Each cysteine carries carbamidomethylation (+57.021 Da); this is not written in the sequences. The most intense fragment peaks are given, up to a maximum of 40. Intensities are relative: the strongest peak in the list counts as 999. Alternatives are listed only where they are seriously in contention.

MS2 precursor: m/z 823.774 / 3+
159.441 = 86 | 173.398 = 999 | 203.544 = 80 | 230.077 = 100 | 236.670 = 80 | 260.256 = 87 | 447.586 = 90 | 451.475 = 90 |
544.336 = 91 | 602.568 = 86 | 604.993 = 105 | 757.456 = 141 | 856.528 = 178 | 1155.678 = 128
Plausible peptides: {"DNLTDLEITDAIAEVVNVIGGVAK": "possible"}
Annotated peaks:
* 856.528 = y9+
* 757.456 = y8+
* 1155.678 = y12+
* 230.077 = b2+

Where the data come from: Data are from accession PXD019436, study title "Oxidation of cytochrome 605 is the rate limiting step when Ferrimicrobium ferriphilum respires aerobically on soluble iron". The sample originates from Ferrimicrobium acidiphilum DSM 19497. The sample: run type: fraction series; strain: DSM 19497; material: cells; fraction: basic reverse phase fraction 04. Proteins were proteolysed with trypsin. Spectra were recorded on Orbitrap Fusion using HCD fragmentation.